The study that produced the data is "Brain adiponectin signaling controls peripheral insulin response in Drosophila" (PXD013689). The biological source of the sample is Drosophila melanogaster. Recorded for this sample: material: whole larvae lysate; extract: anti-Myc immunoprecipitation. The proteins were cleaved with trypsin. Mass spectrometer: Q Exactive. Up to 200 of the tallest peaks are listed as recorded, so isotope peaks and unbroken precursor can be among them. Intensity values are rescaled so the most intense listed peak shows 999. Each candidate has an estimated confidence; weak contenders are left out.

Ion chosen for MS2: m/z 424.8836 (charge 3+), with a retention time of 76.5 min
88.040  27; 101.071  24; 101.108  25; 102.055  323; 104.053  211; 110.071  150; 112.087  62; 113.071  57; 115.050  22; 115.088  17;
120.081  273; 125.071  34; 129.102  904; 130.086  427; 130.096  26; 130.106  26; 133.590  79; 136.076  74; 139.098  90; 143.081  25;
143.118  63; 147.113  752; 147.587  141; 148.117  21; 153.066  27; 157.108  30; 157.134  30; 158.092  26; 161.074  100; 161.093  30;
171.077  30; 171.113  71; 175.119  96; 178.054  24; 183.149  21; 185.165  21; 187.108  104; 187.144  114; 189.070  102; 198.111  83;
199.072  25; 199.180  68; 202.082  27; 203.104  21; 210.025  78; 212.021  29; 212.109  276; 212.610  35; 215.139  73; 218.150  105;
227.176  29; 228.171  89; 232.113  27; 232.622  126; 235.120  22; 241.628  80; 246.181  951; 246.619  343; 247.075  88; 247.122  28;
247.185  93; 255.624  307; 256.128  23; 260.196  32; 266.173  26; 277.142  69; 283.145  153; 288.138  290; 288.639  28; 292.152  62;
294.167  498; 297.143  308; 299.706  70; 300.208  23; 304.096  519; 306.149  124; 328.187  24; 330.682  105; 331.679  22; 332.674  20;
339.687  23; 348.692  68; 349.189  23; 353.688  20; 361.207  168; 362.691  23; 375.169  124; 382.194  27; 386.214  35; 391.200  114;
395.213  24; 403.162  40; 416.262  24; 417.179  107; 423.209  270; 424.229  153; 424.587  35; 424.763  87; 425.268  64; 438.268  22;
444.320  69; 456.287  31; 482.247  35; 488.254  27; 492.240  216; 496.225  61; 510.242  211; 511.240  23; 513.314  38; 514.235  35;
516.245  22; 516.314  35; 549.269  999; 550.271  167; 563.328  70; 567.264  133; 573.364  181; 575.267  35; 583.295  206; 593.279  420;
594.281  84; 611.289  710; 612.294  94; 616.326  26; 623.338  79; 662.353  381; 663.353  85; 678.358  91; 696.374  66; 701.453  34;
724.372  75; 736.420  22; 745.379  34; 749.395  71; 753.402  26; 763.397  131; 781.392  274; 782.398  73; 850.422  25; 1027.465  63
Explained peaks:
| m/z | ion |
|---|---|
| 147.113 | y1 |
| 246.181 | y2 |
| 361.207 | y3 |
| 549.269 | y5 |
| 662.353 | y6 |
| 331.679 | y6++ |
| 763.397 | y7 |
| 294.167 | b2 |
| 147.587 | b2++ |
| 423.209 | b3 |
| 212.109 | b3++ |
| 510.242 | b4 |
| 255.624 | b4++ |
| 611.289 | b5 |
| 306.149 | b5++ |
| 724.372 | b6 |
| 362.691 | b6++ |
| 781.392 | b7 |
| 391.200 | b7++ |
| 1027.465 | b9 |
| 514.235 | b9++ |
| 129.102 | y1-H2O |
| 130.086 | y1-NH3 |
| 228.171 | y2-H2O |
| 277.142 | b2-NH3 |
| 203.104 | b3-H2O++ |
| 246.619 | b4-H2O++ |
| 593.279 | b5-H2O |
| 297.143 | b5-H2O++ |
| 353.688 | b6-H2O++ |
| 382.194 | b7-H2O++ |
| 266.173 | a2 |
| 395.213 | a3 |
| 482.247 | a4 |
| 583.295 | a5 |
| 696.374 | a6 |
| 753.402 | a7 |
| 143.118 | internal LG-CO |
| 161.074 | internal GM-CO |
| 171.113 | internal LG |
| 187.144 | internal TL-CO |
| 189.070 | internal GM |
| 215.139 | internal TL |
| 247.075 | internal MD |
| 304.096 | internal GMD |
| 403.162 | internal GMDV |
| 417.179 | internal LGMD |
| 88.040 | immonium D |
| 101.108 | immonium K |
| 102.055 | immonium E |
| 104.053 | immonium M |
| 110.071 | immonium H |
| 112.087 | immonium R-NH3 |
| 130.106 | y1-H2O iso1 |
| 148.117 | y1 iso1 |
| 212.610 | b3++ iso1 |
| 247.122 | b4-H2O++ iso1 |
| 256.128 | b4++ iso1 |
| 550.271 | y5 iso1 |
| 594.281 | b5-H2O iso1 |
| 612.294 | b5 iso1 |
| 663.353 | y6 iso1 |
| 782.398 | b7 iso1 |
Peptide: RHESTLGMDVK
P(correct): 0.99
Modifications: none
Calculated mass: 1271.6292 Da
Intensity explained: 72%
Bond coverage: 9 of 10
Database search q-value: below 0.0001
Residues whose order the peaks leave open: R1-H2